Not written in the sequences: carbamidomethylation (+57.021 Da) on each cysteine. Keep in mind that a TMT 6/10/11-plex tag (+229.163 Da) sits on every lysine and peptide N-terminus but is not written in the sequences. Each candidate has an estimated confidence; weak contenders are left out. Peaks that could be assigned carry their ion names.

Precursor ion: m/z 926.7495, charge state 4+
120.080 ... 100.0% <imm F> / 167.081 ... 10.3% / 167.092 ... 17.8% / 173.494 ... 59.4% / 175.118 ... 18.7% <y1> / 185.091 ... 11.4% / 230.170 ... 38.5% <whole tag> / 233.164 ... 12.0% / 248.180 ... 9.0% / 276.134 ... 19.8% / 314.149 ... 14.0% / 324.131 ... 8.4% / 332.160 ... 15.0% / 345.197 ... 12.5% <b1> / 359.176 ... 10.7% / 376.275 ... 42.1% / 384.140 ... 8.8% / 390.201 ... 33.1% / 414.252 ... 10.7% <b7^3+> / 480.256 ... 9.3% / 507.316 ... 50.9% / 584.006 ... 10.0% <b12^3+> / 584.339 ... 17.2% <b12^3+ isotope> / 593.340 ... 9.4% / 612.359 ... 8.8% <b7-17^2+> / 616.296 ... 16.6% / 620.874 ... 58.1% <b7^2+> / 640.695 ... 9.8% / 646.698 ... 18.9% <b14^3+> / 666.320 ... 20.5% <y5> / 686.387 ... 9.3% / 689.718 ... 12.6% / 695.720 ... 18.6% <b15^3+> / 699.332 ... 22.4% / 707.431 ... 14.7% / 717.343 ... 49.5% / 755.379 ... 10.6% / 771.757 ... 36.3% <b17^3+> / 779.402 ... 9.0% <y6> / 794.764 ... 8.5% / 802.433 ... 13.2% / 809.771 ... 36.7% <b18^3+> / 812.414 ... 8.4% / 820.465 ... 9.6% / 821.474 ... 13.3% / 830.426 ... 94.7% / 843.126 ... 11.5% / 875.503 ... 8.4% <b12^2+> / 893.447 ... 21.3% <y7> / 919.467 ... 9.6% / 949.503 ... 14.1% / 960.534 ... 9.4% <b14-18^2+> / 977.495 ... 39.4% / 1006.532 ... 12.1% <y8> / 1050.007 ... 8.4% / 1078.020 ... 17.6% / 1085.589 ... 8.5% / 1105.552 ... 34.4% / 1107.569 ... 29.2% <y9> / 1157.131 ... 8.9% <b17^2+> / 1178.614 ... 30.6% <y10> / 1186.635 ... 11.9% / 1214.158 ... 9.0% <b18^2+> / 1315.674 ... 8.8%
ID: DGRPLKDGPNIQTSFLDNVATLNIFQTDR
Confidence in the match: 0.99
Modifications: only the fixed ones; Molecular formula: C157[13C]8H265N43[15N]2O51; Error: -1.2 ppm; Share of listed intensity explained: 40%; Backbone bonds with an ion: 14 of 28; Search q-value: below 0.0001; Neutral mass: 3702.969 Da

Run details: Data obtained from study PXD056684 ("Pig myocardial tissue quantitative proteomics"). The sample is from Sus scrofa domesticus. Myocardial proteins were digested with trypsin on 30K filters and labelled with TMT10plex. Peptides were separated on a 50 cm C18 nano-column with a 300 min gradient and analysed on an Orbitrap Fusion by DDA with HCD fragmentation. Conditions of this sample: strain: Large White; material: myocardial tissue. Proteins were cut into peptides with trypsin. The instrument was Orbitrap Fusion, and the fragmentation method was HCD.